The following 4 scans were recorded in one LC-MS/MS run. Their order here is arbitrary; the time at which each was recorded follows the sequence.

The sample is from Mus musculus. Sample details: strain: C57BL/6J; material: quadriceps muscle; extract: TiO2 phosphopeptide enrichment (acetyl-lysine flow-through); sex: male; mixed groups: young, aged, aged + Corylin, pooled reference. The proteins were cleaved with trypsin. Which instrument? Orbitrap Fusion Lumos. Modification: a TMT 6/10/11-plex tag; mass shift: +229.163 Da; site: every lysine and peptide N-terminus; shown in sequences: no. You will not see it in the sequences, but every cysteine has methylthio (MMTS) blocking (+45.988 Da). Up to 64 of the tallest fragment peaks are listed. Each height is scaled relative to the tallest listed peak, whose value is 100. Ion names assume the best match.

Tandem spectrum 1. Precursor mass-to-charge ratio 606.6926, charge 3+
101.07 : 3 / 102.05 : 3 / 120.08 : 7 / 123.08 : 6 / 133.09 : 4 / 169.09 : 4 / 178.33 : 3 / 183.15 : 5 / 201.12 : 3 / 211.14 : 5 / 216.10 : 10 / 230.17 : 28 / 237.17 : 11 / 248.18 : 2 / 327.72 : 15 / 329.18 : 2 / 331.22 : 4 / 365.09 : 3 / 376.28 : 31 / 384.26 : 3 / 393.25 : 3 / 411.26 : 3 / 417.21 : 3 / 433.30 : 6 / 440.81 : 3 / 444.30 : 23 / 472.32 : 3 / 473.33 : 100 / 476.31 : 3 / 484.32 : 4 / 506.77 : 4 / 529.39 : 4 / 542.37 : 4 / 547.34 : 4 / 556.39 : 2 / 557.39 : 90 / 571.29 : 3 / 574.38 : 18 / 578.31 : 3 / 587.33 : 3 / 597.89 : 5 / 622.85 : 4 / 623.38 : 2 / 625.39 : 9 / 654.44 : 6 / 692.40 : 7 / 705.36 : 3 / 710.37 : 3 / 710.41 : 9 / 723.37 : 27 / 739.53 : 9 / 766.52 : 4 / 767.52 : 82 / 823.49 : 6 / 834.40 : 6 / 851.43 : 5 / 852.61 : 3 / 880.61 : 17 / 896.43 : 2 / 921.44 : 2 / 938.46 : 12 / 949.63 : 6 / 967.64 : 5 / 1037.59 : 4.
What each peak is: 376.28 y1; 473.33 y2; 237.17 y2(2+); 574.38 y3; 723.37 y4; 851.43 y5; 938.46 y6; 331.22 b1; 444.30 b2; 557.39 b3; 654.44 b4; 767.52 b5; 880.61 b6; 967.64 b7; 705.36 y4-H2O; 834.40 y5-NH3; 417.21 y5-H2O(2+); 921.44 y6-NH3; 949.63 b7-H2O; 529.39 a3; 739.53 a5; 852.61 a6; 183.15 internal IP-CO; 201.12 internal IS; 211.14 internal IP; 216.10 internal SQ; 329.18 internal ISQ; 365.09 internal SQC; 411.26 internal PLIS; 101.07 Imm-Q; 230.17 intact tag
Candidates, best first: {"TIIPLISQCTPK": "99%"}
Elution time: 77.0 minutes

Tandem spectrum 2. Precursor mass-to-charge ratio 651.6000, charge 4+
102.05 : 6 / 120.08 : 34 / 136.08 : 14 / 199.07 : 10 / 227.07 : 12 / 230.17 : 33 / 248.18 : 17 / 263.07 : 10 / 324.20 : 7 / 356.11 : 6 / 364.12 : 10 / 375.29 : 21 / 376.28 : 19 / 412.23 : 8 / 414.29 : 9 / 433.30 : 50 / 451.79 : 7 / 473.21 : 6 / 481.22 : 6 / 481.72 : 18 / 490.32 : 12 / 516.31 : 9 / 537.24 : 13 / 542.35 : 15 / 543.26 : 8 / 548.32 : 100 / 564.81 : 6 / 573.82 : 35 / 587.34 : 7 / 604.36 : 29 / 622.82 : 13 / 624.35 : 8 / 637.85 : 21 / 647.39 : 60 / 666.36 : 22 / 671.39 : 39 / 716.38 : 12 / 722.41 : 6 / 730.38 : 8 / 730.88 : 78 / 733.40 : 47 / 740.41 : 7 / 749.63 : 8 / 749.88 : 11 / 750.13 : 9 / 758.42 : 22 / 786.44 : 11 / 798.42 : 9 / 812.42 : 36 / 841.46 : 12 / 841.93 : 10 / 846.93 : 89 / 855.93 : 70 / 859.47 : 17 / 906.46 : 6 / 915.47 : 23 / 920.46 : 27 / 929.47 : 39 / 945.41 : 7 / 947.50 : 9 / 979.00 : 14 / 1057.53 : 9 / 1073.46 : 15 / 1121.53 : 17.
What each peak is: 376.28 y1; 433.30 y2; 548.32 y3; 647.39 y4; 324.20 y4(2+); 451.79 b4(2+); 516.31 b5(2+); 573.82 b6(2+); 637.85 b7(2+); 666.36 b8(2+); 730.88 b9(2+); 812.42 b10(2+); 855.93 b11(2+); 929.47 b12(2+); 979.00 b13(2+); 846.93 b11-H2O(2+); 920.46 b12-H2O(2+); 102.05 Imm-E; 120.08 Imm-F; 136.08 Imm-Y; 230.17 intact tag
Candidates, best first: {"DVTKEDQGEYSFVVDGK": "99%"}
Elution time: 52.7 minutes

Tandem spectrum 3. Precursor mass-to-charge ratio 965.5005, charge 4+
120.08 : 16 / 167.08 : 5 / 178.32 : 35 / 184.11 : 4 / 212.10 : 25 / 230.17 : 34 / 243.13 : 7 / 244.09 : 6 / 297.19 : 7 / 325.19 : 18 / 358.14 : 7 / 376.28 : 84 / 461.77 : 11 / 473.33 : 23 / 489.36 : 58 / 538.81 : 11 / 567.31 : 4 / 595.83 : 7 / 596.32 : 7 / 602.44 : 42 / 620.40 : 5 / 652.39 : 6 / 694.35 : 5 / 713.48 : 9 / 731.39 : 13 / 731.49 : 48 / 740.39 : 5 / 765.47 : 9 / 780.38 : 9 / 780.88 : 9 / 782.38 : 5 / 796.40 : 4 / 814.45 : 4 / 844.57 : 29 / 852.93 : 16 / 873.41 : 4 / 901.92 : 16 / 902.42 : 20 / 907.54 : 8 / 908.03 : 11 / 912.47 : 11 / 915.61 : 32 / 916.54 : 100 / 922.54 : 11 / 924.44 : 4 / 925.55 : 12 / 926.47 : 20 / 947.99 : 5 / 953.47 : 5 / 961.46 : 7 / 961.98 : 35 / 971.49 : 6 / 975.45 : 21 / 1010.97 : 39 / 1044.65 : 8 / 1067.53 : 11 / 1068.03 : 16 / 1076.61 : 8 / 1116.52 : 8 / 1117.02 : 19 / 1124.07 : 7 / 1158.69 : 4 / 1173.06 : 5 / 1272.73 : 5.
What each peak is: 376.28 y1; 489.36 y2; 602.44 y3; 731.49 y4; 844.57 y5; 915.61 y6; 1044.65 y7; 1158.69 y8; 1272.73 y9; 922.54 b4; 461.77 b4(2+); 694.35 b8(2+); 780.38 b10(2+); 873.41 b12(2+); 901.92 b13(2+); 975.45 b14(2+); 1010.97 b15(2+); 1116.52 b17(2+); 1173.06 b18(2+); 713.48 y4-H2O; 1076.61 b6-H3PO4; 538.81 b6-H3PO4(2+); 595.83 b7-H3PO4(2+); 731.39 b10-H3PO4(2+); 852.93 b13-H3PO4(2+); 926.47 b14-H3PO4(2+); 961.98 b15-H3PO4(2+); 1067.53 b17-H3PO4(2+); 1124.07 b18-H3PO4(2+); 184.11 internal PN-CO; 212.10 internal PN; 243.13 internal LE; 244.09 internal EN; 325.19 internal PNI; 358.14 internal ENN; 567.31 internal PNILE; 120.08 Imm-F; 230.17 intact tag; 780.88 b10(2+)+i; 902.42 b13(2+)+i; 1068.03 b17-H3PO4(2+)+i; 1117.02 b17(2+)+i
Candidates, best first: {"YGKDAT[Phospho]NVGDEGGFAPNILENNEALELLK": "99%"}
Elution time: 79.4 minutes

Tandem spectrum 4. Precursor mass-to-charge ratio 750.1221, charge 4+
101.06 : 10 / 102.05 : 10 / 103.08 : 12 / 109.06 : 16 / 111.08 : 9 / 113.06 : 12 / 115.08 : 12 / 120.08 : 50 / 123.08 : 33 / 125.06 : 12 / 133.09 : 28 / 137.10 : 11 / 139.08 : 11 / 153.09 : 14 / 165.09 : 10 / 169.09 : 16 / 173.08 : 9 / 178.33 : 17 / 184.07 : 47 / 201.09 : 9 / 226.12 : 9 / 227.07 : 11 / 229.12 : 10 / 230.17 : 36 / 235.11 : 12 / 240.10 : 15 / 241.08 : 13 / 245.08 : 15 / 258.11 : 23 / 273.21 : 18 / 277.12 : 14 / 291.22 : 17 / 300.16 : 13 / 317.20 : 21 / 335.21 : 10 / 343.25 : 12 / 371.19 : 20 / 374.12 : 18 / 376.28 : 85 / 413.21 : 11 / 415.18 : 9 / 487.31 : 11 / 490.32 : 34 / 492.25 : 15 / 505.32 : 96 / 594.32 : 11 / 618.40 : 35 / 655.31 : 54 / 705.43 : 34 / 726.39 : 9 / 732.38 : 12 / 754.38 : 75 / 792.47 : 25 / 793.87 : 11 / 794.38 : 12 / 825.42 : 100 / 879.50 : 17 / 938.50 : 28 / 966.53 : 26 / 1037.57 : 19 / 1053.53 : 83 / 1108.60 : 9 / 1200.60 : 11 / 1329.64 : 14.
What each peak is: 376.28 y1; 505.32 y2; 618.40 y3; 705.43 y4; 792.47 y5; 879.50 y6; 966.53 y7; 1037.57 y8; 1108.60 y9; 343.25 b1; 492.25 b2; 655.31 b3; 754.38 b4; 825.42 b5; 938.50 b6; 1053.53 b7; 1200.60 b8; 1329.64 b9; 487.31 y2-H2O; 726.39 a4; 229.12 internal LD; 240.10 internal EQ-H2O; 258.11 internal EQ; 277.12 internal FE; 300.16 internal ALD; 102.05 Imm-E; 120.08 Imm-F; 230.17 intact tag
Candidates, best first: {"LCYVALDFEQEMATAASSSSLEK": "99%"}
Elution time: 87.4 minutes